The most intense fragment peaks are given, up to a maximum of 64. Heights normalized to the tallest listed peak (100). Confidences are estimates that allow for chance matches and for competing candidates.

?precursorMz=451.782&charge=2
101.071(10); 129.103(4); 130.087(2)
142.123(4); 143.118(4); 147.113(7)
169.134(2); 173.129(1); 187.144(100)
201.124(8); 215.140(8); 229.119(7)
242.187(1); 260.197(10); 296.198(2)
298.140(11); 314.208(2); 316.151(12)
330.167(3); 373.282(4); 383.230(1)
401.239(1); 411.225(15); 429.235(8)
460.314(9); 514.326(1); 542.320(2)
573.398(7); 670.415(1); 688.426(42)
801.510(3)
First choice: TIDISLLK 0.99
Formula: C41H75N9O13
Calculated mass: 901.5484 Da
Species: Danio rerio
Measured neutral mass: 901.549 Da
Cleavage: one end was not made by the enzyme
Peak annotations: 129.103 y(1)-H2O, 130.087 y(1)-NH3, 147.113 y(1), 173.129 int IS-CO, 187.144 a(2), 201.124 int IS, 215.140 b(2), 229.119 int ID, 242.187 y(2)-H2O, 260.197 y(2), 296.198 int ISL-H2O, 298.140 int DIS-H2O, 314.208 int ISL, 316.151 int DIS, 330.167 b(3), 373.282 y(3), 429.235 int IDIS, 460.314 y(4), 573.398 y(5), 670.415 y(6)-H2O, 688.426 y(6), 801.510 y(7)

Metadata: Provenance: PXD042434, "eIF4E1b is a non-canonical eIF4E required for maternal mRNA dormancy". The sample was obtained from Danio rerio. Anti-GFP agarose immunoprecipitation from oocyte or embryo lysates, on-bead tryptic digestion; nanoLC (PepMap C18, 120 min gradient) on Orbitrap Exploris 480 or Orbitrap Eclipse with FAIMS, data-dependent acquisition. Enzyme used for proteolysis: trypsin. Fragmented by HCD.